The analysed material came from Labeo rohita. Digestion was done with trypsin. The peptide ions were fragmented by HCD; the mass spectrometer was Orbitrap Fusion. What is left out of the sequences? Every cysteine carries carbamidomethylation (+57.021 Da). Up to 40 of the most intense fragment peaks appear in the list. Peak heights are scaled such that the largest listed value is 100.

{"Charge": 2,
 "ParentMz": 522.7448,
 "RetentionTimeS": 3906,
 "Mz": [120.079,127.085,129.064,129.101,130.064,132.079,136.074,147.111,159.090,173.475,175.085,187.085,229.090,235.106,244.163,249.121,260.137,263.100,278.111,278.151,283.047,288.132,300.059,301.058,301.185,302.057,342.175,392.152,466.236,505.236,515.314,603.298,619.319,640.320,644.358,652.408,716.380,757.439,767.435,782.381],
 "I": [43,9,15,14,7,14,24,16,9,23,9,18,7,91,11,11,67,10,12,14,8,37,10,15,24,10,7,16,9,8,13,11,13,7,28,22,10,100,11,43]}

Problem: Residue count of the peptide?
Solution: 8 residues in total.

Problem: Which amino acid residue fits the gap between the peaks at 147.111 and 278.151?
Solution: The gap comes to 131.040. The residue that fits is methionine (M), residue mass 131.040.

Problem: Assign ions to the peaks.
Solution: 120.079 Imm-F; 129.101 y1-H2O; 136.074 Imm-Y; 147.111 y1; 235.106 a2; 263.100 b2; 278.151 y2; 342.175 NNI internal; 392.152 YNN internal; 505.236 YNNI internal; 619.319 y5; 782.381 y6

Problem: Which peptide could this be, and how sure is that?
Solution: DFYNNIMK, highly likely
Probable second peptide in the scan: TWLETIGPK (2+), giving 244.163 y2; 288.132 b2; 301.185 y3; 515.314 y5; 644.358 y6; 757.439 y7